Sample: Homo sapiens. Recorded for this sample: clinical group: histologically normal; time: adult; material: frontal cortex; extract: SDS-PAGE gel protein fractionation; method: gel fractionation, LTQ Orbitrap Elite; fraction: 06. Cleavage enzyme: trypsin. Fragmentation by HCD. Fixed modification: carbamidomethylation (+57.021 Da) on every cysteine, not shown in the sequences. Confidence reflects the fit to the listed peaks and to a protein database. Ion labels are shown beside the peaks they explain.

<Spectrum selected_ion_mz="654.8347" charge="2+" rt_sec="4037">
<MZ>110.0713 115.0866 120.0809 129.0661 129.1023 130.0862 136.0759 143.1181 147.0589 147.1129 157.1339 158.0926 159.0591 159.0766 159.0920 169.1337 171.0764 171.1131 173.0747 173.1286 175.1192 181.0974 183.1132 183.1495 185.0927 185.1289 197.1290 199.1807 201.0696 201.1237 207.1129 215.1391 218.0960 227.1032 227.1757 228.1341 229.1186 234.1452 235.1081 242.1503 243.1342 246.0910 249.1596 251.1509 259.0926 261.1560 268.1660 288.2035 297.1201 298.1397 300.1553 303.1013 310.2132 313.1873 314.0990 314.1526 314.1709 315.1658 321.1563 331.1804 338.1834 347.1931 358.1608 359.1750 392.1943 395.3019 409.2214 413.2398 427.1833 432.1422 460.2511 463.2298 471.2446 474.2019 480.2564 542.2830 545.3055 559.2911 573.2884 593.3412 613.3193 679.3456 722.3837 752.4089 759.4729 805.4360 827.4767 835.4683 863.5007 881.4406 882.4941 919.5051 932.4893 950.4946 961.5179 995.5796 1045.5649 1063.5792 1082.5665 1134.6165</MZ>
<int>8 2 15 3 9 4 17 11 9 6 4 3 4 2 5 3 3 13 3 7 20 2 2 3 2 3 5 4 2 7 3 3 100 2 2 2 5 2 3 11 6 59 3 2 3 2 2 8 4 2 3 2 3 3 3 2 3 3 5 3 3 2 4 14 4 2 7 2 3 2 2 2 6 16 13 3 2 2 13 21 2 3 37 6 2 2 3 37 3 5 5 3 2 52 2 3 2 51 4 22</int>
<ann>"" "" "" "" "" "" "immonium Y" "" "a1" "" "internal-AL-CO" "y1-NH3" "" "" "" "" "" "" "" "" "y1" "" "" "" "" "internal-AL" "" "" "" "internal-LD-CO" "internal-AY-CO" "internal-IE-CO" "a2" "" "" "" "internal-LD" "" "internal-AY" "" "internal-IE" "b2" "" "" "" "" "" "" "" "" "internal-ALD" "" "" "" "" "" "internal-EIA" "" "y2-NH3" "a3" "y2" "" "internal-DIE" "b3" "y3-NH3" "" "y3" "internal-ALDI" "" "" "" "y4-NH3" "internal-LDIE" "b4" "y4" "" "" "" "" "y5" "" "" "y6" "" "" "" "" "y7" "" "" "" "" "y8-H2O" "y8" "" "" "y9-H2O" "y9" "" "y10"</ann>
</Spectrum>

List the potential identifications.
{"[+43.0058]-MALDIEIAAYR": 0.99}

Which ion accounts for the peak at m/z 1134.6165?
The ion y10 gives the peak at m/z 1134.6165; it corresponds to the last 10 residues (ALDIEIAAYR), charge 1+.

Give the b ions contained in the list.
b2, b3 and b4.